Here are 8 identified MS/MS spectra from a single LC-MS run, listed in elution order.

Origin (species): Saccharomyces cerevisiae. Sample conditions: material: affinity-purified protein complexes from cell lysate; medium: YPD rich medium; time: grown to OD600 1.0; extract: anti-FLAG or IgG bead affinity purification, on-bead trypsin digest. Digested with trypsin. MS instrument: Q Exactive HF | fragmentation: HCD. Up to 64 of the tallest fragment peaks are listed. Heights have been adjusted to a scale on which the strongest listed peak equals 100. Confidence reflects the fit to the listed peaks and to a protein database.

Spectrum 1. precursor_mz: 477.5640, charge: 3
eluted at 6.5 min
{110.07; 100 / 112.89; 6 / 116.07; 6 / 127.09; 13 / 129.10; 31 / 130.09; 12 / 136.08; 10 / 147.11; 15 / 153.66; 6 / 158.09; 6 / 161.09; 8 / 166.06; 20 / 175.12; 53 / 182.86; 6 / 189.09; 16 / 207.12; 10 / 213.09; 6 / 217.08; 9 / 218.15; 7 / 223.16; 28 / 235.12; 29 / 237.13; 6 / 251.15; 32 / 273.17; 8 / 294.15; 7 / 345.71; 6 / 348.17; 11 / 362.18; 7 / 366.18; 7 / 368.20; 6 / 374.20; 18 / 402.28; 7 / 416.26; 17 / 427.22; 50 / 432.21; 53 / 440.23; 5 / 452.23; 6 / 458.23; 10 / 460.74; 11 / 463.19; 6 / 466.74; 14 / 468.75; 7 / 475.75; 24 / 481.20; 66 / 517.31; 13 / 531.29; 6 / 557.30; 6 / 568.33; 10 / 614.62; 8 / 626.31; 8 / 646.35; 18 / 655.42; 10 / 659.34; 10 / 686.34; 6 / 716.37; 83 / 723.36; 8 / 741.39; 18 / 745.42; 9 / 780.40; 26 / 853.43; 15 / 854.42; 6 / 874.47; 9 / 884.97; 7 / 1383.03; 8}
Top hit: HLDDPHGQDIQR (confidence 99%)
Protein's organism: Saccharomyces cerevisiae
Residues whose order the peaks leave open: H1-L2, I10-Q11
Fragment matches: 110.07 (imm(H)), 158.09 (y1-NH3), 175.12 (y1), 207.12 (internal PH-CO), 213.09 (internal DP), 223.16 (a2), 235.12 (internal PH), 251.15 (b2), 348.17 (b3-H2O), 366.18 (b3), 416.26 (y3), 427.22 (y7++), 463.19 (b4-H2O), 466.74 (y8-H2O++), 475.75 (y8++), 481.20 (b4), 531.29 (y4), 659.34 (y5), 716.37 (y6), 853.43 (y7)

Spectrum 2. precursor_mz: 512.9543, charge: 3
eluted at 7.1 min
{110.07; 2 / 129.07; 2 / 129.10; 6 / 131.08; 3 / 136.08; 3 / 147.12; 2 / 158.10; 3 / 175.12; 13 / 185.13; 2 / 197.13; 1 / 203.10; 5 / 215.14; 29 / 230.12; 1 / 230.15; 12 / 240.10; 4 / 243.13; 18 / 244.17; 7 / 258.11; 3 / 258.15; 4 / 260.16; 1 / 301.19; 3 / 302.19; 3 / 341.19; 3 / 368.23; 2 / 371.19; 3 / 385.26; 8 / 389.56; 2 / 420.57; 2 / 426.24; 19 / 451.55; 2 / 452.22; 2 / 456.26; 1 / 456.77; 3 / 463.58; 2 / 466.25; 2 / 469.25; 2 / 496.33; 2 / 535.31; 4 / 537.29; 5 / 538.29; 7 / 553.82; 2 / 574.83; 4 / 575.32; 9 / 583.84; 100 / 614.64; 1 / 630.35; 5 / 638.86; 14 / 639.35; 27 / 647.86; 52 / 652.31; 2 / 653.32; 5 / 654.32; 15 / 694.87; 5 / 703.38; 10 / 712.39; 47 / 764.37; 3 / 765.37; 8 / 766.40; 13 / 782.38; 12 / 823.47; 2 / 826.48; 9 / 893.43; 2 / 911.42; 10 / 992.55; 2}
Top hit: IEQPSRPTDKPLR (confidence 99%)
Protein's organism: Saccharomyces cerevisiae
Residues whose order the peaks leave open: S5-R6, P7-K10, P11-L12
Fragment matches: 175.12 (y1), 215.14 (a2), 243.13 (b2), 341.19 (internal PSR), 371.19 (b3), 385.26 (y3), 389.56 (y10+++), 469.25 (internal QPSR), 496.33 (y4-NH3), 535.31 (y9++), 574.83 (y10-H2O++), 575.32 (y10-NH3++), 583.84 (y10++), 638.86 (y11-H2O++), 639.35 (y11-NH3++), 647.86 (y11++), 654.32 (internal PSRPTD), 703.38 (y12-H2O++), 712.39 (y12++), 826.48 (y7)

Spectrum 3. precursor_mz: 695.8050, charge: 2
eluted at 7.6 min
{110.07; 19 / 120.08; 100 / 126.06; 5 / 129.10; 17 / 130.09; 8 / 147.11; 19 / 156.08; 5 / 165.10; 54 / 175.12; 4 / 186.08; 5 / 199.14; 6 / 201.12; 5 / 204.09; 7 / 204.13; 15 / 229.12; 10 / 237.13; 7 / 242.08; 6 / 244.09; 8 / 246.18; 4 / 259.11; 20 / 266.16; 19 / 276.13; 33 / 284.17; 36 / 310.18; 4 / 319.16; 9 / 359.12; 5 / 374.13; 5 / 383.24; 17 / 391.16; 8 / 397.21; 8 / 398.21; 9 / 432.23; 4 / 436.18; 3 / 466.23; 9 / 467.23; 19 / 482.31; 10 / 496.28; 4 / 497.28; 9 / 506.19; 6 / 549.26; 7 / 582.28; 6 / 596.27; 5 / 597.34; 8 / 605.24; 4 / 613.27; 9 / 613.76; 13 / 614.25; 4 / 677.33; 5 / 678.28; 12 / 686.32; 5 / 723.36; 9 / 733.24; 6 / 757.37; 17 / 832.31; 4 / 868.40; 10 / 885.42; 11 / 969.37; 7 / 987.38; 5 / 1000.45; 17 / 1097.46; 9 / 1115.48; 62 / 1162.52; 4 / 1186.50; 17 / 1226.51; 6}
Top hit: FQDDQC[Carbamidomethyl]DVVHK (confidence 99%)
Protein's organism: Saccharomyces cerevisiae
Residues whose order the peaks leave open: F1-Q2
Fragment matches: 110.07 (imm(H)), 120.08 (imm(F)), 129.10 (y1-H2O), 130.09 (y1-NH3), 147.11 (y1), 199.14 (internal VV), 237.13 (internal VH), 244.09 (internal QD), 259.11 (b2-NH3), 266.16 (y2-H2O), 276.13 (b2), 284.17 (y2), 359.12 (internal QDD), 374.13 (b3-NH3), 383.24 (y3), 391.16 (b3), 482.31 (y4), 506.19 (b4), 597.34 (y5), 613.27 (y10-H2O++), 757.37 (y6), 868.40 (y7-NH3), 885.42 (y7), 1000.45 (y8), 1097.46 (y9-H2O), 1115.48 (y9)

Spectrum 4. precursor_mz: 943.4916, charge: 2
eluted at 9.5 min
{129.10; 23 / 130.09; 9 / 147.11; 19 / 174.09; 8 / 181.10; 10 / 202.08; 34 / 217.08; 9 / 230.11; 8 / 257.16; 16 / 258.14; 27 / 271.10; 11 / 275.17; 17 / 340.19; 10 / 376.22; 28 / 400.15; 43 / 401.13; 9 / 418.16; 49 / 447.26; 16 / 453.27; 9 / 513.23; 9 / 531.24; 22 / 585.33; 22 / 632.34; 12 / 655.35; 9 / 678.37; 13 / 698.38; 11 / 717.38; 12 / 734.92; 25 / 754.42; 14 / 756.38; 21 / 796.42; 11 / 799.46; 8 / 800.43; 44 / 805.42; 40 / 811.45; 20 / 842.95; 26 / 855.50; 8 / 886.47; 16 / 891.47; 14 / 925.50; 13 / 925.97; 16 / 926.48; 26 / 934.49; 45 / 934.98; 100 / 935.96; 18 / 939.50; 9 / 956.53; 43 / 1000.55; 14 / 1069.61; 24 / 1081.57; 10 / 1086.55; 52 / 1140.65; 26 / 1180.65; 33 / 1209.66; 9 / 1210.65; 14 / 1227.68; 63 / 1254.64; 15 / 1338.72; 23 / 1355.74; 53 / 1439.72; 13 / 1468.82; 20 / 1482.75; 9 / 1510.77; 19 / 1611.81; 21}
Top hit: NSSEIQSAIRPAGQATQK (confidence 99%)
Residues whose order the peaks leave open: S3-E4, P11-A12, G13-Q14
Fragment matches: 129.10 (y1-H2O), 130.09 (y1-NH3), 147.11 (y1), 174.09 (a2), 202.08 (b2), 217.08 (internal SE), 230.11 (internal TQ), 257.16 (y2-H2O), 258.14 (y2-NH3), 271.10 (b3-H2O), 275.17 (y2), 376.22 (y3), 400.15 (b4-H2O), 401.13 (b4-NH3), 418.16 (b4), 447.26 (y4), 513.23 (b5-H2O), 531.24 (b5), 632.34 (y6), 678.37 (y13++), 734.92 (y14++), 800.43 (y8), 842.95 (y16++), 886.47 (y17++), 934.49 (p-H2O++), 934.98 (p-NH3++), 939.50 (y9-NH3), 956.53 (y9), 1069.61 (y10), 1086.55 (b10), 1140.65 (y11), 1210.65 (y12-NH3), 1227.68 (y12), 1254.64 (b12), 1338.72 (y13-NH3), 1355.74 (y13), 1439.72 (b14), 1468.82 (y14), 1510.77 (b15), 1611.81 (b16)

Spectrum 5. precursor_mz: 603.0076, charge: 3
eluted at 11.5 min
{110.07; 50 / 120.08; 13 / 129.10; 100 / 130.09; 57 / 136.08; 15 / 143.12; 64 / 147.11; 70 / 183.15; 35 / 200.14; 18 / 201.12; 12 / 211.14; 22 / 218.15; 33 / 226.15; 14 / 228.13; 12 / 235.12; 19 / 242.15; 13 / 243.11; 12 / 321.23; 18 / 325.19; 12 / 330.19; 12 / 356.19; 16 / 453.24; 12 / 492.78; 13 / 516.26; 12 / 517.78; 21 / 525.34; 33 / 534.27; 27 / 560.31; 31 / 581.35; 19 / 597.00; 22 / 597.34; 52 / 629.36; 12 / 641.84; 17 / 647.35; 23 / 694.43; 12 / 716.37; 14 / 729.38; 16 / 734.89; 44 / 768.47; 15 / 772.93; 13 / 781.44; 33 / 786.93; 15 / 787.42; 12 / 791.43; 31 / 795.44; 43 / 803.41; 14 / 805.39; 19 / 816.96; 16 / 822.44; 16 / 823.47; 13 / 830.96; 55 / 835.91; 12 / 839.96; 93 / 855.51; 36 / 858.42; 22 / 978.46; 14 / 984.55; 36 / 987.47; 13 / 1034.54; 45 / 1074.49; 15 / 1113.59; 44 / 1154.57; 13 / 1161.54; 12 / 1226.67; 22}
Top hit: KPLNQLEESSRPPLAK (confidence 99%)
Protein's organism: Saccharomyces cerevisiae
Residues whose order the peaks leave open: N4-Q5, S10-R11, P12-L14
Fragment matches: 129.10 (y1-H2O), 130.09 (y1-NH3), 147.11 (y1), 183.15 (internal PL-CO), 200.14 (y2-H2O), 201.12 (y2-NH3), 211.14 (internal PL), 218.15 (y2), 226.15 (b2), 228.13 (internal LN), 242.15 (internal QL), 243.11 (internal NQ), 321.23 (b3-H2O), 325.19 (internal PLN), 356.19 (internal LNQ), 492.78 (y9++), 525.34 (y5), 560.31 (y15+++), 581.35 (b5), 597.00 (p-H2O+++), 597.34 (p-NH3+++), 641.84 (b11++), 694.43 (b6), 734.89 (y13++), 768.47 (y7), 791.43 (y14++), 795.44 (b14++), 822.44 (b15-NH3++), 823.47 (b7), 830.96 (b15++), 839.96 (y15++), 855.51 (y8), 984.55 (y9), 1113.59 (y10), 1226.67 (y11)

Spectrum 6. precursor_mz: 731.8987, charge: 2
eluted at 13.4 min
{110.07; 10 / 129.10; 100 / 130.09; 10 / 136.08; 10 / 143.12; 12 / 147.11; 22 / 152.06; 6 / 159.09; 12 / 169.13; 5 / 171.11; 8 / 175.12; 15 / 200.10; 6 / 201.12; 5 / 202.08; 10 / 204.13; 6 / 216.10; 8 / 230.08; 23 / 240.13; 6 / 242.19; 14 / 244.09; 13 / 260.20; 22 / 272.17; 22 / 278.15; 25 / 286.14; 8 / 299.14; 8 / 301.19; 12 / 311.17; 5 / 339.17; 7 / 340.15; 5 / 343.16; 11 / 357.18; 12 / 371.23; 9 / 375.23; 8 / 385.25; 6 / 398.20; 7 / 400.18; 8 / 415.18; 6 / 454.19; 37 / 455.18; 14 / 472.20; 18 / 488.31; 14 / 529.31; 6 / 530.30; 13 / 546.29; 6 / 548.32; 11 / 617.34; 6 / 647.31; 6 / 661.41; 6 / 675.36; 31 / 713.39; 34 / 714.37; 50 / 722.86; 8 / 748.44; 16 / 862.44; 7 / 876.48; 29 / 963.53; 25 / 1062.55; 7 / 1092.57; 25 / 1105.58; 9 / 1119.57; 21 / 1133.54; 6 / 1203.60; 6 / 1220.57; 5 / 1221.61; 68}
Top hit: IKEESQSIYIPR (confidence 99%)
Protein's organism: Saccharomyces cerevisiae
Residues whose order the peaks leave open: S5-Q6
Fragment matches: 136.08 (imm(Y)), 175.12 (y1), 242.19 (b2), 272.17 (y2), 371.23 (b3), 385.25 (y3), 548.32 (y4), 661.41 (y5), 675.36 (y11++), 748.44 (y6), 963.53 (y8), 1092.57 (y9), 1203.60 (y10-H2O), 1221.61 (y10)

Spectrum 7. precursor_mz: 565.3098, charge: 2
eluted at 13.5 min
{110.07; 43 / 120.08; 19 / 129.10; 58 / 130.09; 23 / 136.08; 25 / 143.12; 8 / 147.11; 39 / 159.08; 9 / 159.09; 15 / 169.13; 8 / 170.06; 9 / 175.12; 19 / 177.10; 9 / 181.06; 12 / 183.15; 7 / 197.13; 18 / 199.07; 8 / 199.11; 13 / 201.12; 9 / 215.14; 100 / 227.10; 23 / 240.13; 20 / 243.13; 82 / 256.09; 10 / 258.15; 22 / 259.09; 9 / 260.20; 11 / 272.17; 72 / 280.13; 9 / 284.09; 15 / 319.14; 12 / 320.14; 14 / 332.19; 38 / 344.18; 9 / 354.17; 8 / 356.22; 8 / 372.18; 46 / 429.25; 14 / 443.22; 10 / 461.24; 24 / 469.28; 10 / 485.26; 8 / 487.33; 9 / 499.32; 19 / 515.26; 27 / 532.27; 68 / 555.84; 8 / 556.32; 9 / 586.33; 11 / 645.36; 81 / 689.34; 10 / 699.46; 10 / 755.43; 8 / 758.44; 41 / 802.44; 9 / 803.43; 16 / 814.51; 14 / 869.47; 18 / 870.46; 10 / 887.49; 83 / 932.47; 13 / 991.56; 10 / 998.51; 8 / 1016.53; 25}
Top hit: LEEIIAEGQK (confidence 99%)
Protein's organism: Saccharomyces cerevisiae
Residues whose order the peaks leave open: G8-Q9
Fragment matches: 129.10 (y1-H2O), 130.09 (y1-NH3), 147.11 (y1), 215.14 (a2), 243.13 (b2), 258.15 (y2-NH3), 259.09 (internal EE), 332.19 (y3), 344.18 (a3), 354.17 (b3-H2O), 356.22 (internal EII), 372.18 (b3), 443.22 (y4-H2O), 461.24 (y4), 485.26 (b4), 532.27 (y5), 645.36 (y6), 758.44 (y7), 869.47 (y8-H2O), 870.46 (y8-NH3), 887.49 (y8), 998.51 (y9-H2O), 1016.53 (y9)

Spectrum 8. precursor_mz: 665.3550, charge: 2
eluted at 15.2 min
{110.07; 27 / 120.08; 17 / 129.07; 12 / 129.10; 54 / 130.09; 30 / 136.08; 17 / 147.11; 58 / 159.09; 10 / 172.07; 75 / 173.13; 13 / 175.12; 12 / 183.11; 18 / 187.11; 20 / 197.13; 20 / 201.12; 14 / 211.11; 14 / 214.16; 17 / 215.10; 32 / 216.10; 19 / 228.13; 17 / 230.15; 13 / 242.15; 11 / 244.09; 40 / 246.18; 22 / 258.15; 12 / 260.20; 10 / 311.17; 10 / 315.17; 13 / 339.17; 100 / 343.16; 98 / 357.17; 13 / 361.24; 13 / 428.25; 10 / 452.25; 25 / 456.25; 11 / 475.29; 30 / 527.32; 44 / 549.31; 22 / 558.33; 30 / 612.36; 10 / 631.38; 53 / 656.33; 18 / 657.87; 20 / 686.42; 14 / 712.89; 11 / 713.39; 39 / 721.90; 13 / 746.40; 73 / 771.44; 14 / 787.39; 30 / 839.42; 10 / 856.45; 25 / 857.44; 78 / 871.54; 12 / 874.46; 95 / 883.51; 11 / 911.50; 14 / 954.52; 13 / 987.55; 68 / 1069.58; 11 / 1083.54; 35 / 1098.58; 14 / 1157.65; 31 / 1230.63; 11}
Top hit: VDQIQDGVNTIK (confidence 99%)
Protein's organism: Saccharomyces cerevisiae
Residues whose order the peaks leave open: G7-V8
Fragment matches: 129.10 (y1-H2O), 130.09 (y1-NH3), 147.11 (y1), 187.11 (a2), 214.16 (internal QI-CO), 215.10 (b2), 216.10 (internal NT), 242.15 (internal QI), 244.09 (internal DQ), 260.20 (y2), 315.17 (a3), 343.16 (b3), 357.17 (internal DQI), 361.24 (y3), 428.25 (a4), 456.25 (b4), 475.29 (y4), 549.31 (y10-H2O++), 631.38 (y6), 746.40 (y7), 856.45 (y8-H2O), 857.44 (y8-NH3), 874.46 (y8), 987.55 (y9), 1098.58 (y10-NH3), 1230.63 (y11)